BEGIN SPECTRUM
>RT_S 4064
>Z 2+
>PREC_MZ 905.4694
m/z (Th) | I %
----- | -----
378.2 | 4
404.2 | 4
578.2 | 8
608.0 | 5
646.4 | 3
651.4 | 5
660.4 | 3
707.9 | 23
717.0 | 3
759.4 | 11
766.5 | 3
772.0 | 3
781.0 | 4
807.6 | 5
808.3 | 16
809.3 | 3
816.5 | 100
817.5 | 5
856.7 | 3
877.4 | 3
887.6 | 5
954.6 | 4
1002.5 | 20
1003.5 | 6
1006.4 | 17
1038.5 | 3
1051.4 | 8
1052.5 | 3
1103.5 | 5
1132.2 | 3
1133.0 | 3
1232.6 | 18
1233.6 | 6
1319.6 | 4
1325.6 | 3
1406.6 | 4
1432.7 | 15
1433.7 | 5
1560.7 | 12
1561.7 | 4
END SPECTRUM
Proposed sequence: (tmtpro)-VNQIGSVTESLQAC(cam) (possible); or (tmtpro)-VNQIGSVTESIQAC(cam) (possible)
Mass alone cannot separate the I and L versions.
Measured neutral mass: 1808.924 Da
Annotation under the best match:
- 816.5: b5
- 1002.5: b7
- 1232.6: b9
- 808.3: y7
- 1432.7: b11
- 1560.7: b12
- 759.4: b4
- 578.2: y5
- 1051.4: y10
- 1003.5: b7 iso1
- 1233.6: b9 iso1
- 817.5: b5 iso1
- 1103.5: b8
- 1433.7: b11 iso1
- 1319.6: b10
- 1406.6: y13
- 1561.7: b12 iso1
- 378.2: y3
- 404.2: b1
- 809.3: y7 iso1
- 646.4: b3
- 1052.5: y10 iso1

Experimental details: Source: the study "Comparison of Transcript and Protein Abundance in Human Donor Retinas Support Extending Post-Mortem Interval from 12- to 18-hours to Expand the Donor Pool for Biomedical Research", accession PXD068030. organism=Homo sapiens. The digestion used trypsin. Acquired on Orbitrap Eclipse with CID. Expect fragment mass errors of up to 0.5 m/z.